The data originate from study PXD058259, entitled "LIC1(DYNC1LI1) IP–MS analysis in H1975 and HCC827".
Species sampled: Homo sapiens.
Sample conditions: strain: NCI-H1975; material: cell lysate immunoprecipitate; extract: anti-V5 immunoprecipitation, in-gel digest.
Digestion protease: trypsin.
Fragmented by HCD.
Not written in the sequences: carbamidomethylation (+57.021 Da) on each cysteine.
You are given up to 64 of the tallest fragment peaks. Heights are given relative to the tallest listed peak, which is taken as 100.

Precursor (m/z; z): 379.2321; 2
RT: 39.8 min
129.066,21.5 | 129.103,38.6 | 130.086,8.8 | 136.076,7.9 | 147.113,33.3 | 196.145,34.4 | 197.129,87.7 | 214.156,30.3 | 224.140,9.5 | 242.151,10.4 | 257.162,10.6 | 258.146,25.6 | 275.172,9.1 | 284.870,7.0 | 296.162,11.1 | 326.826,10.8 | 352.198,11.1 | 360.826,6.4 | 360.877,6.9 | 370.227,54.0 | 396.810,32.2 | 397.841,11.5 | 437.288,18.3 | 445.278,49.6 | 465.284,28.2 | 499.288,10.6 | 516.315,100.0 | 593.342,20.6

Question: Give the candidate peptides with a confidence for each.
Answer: QIAGLQK 0.95

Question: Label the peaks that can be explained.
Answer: [(129.066, "internal AG"), (129.103, "y1-H2O"), (130.086, "y1-NH3"), (147.113, "y1"), (214.156, "a2"), (224.140, "b2-H2O"), (242.151, "b2"), (257.162, "y2-H2O"), (258.146, "y2-NH3"), (275.172, "y2"), (296.162, "b3-NH3"), (352.198, "b4-H2O"), (370.227, "prec-H2O 2+"), (445.278, "y4"), (465.284, "b5-H2O"), (499.288, "y5-NH3"), (516.315, "y5"), (593.342, "b6-H2O")]

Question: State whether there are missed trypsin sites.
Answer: The peptide contains none.

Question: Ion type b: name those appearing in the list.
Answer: b2.

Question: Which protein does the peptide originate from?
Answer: PTB domain-containing engulfment adapter protein 1 (GULP1, Q9UBP9), residues 165 to 171.

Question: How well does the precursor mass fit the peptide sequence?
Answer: Computed m/z 379.2320, giving +0.3 ppm error.